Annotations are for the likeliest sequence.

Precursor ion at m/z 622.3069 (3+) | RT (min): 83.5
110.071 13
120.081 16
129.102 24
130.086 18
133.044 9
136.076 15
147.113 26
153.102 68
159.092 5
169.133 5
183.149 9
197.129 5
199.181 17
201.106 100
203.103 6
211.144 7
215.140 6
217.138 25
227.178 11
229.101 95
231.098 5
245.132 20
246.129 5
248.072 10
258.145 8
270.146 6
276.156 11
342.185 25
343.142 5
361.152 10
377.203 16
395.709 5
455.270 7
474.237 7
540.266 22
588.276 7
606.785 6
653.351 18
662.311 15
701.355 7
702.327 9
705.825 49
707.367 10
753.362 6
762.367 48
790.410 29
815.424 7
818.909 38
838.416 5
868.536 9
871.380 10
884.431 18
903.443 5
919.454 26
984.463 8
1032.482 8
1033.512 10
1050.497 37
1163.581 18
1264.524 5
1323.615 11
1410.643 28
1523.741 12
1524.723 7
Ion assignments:
* 147.113 = y1
* 276.156 = y2
* 377.203 = y3
* 540.266 = y4
* 653.351 = y5
* 790.410 = y6
* 395.709 = y6^2+
* 919.454 = y7
* 1050.497 = y8
* 1163.581 = y9
* 1323.615 = y10
* 662.311 = y10^2+
* 1410.643 = y11
* 705.825 = y11^2+
* 762.367 = y12^2+
* 818.909 = y13^2+
* 884.431 = y14^2+
* 229.101 = b2
* 342.185 = b3
* 455.270 = b4
* 702.327 = b6
* 815.424 = b7
* 606.785 = b10^2+
* 129.102 = y1-H2O
* 130.086 = y1-NH3
* 258.145 = y2-H2O
* 1032.482 = y8-H2O
* 753.362 = y12-H2O^2+
* 201.106 = a2
* 199.181 = internal IL-CO
* 203.103 = internal TE-CO
* 217.138 = internal MI-CO
* 227.178 = internal IL
* 231.098 = internal TE
* 245.132 = internal MI
* 248.072 = internal SC[+57.0215]
* 343.142 = internal LSC[+57.0215]-H2O
* 361.152 = internal LSC[+57.0215]
* 474.237 = internal ILSC[+57.0215]
* 110.071 = imm(H)
* 133.044 = imm(C(cam))
* 136.076 = imm(Y)
Top candidate: PMILSC[+57.0215]LMEHLYTEK
Probability correct: 0.99
Intensity explained: 80%
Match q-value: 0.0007
Protein match: Golgi apparatus protein 1 (Glg1, Q61543)
Position in protein: 519-533
Protein's organism: Mus musculus
Peptide ends: one end was not made by the enzyme

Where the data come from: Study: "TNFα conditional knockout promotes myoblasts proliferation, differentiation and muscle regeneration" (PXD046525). The sample was prepared from Mus musculus. The sample: material: primary myoblasts; genotype: floxed control (Tnf flox); time: 2 days differentiation; extract: nuclear protein fraction. The proteins were cleaved with trypsin. Acquired on Orbitrap Exploris 480 with HCD.